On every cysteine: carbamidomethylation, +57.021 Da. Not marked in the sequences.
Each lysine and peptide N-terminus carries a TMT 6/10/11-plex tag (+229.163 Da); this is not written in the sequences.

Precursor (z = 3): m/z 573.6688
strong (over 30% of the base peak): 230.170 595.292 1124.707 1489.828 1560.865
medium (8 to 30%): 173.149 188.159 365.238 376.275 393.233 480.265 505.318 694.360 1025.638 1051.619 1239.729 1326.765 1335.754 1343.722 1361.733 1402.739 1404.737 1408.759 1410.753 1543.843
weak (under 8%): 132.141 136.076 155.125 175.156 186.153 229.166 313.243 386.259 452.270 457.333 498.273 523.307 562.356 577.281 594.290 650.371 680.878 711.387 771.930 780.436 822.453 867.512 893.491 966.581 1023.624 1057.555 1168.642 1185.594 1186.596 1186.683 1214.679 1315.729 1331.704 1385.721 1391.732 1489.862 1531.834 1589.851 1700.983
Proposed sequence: YSDVKYEK - 99%
Modified residues: only the fixed ones
Calculated mass: 1717.9859 Da
Mass error: -0.8 ppm
Share of listed intensity explained: 54%
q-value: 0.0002
Protein match: DNA-directed RNA polymerase subunit beta' (rpoC, P60284)
Observed mass: 1717.985 Da
Peak assignments:
136.076 Imm-Y
230.170 tag ion
365.238 a1+
376.275 y1+
393.233 b1+
452.270 a2+
457.333 internal VK
480.265 b2+
505.318 y2+
577.281 b3-H2O+
595.292 b3+
650.371 y3-H2O+
694.360 b4+
1023.624 a5+
1025.638 y4+
1051.619 b5+
1124.707 y5+
1186.683 a6+
1214.679 b6+
1239.729 y6+
1315.729 a7+
1326.765 y7+
1343.722 b7+

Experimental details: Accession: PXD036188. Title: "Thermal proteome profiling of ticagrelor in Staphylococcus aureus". This one is from Staphylococcus aureus. Conditions of this sample: tmt mix: ticagrelor doses and temperatures (2D thermal proteome profiling). Protein digestion was performed with trypsin. Which instrument? Q Exactive.